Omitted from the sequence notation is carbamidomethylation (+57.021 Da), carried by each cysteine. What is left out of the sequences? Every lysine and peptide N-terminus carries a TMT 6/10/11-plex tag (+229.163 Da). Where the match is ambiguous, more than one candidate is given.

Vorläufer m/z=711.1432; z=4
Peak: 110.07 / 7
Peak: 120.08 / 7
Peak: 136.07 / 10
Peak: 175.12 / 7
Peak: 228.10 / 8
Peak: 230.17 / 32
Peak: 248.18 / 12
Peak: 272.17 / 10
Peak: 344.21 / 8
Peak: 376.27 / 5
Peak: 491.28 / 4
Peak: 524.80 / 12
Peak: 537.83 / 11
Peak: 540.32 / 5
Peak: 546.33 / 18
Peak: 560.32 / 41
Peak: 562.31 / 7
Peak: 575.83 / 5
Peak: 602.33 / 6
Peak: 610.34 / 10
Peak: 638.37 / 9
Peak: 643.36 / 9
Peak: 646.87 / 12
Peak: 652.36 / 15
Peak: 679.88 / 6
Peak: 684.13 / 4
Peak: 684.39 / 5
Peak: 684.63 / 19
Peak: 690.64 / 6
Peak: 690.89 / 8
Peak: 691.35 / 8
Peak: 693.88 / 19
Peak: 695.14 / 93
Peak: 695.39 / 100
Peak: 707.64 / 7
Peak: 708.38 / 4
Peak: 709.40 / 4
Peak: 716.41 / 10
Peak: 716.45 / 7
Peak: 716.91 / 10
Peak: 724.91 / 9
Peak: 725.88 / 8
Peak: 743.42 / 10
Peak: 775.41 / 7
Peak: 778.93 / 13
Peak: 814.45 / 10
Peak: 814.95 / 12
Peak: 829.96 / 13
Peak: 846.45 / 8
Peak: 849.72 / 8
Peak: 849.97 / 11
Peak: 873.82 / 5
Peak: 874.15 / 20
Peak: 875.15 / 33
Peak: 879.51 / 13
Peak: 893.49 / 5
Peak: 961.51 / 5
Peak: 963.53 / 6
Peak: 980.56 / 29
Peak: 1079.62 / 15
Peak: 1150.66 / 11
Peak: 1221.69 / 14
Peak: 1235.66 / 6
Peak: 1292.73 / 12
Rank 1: NFAEKAPSM[+15.9949]VAAAVTYSKPR
Probability correct: 99%
Other possibilities: nothing close
Modified residues: oxidation on M9
Theoretical neutral mass: 2840.5827 Da
Error: -13.7 ppm
Intensity explained: 60%
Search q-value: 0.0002
From protein: ATP synthase F(0) complex subunit g, mitochondrial (Atp5mg, Q9CPQ8)
Protein positions: 7-26
Observed mass: 2840.544 Da
Order not fixed by the main ion series: P7-S8, S17-K18
Peak assignments:
ion	m/z
imm. F	120.08
imm. Y	136.07
y1+	175.12
cleaved tag	230.17
y2+	272.17
b1+	344.21
b2+	491.28
b5++	524.80
y7++	540.32
b6++	560.32
b3+	562.31
y8++	575.83
b8-H2O++	643.36
y10++	646.87
b8++	652.36
b4+	691.35
precursor-CH4SO++++	695.14
precursor-CH4SO++++ M+1	695.39
int(TYSK)	709.40
y4+	716.45
b9++	725.88
b10++	775.41
b12++	846.45
y5+	879.51
y6-NH3+	963.53
y6+	980.56
y7+	1079.62
y8+	1150.66
y9+	1221.69
y10+	1292.73

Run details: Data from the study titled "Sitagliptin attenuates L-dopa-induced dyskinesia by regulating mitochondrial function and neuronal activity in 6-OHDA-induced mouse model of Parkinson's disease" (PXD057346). Species sampled: Mus musculus. Sample conditions: run type: fraction series; material: striatum; mixed conditions: vehicle + L-dopa and sitagliptin + L-dopa; fraction: fraction 03. Digestion protease: trypsin. MS instrument: Orbitrap Exploris 240 | fragmentation: HCD.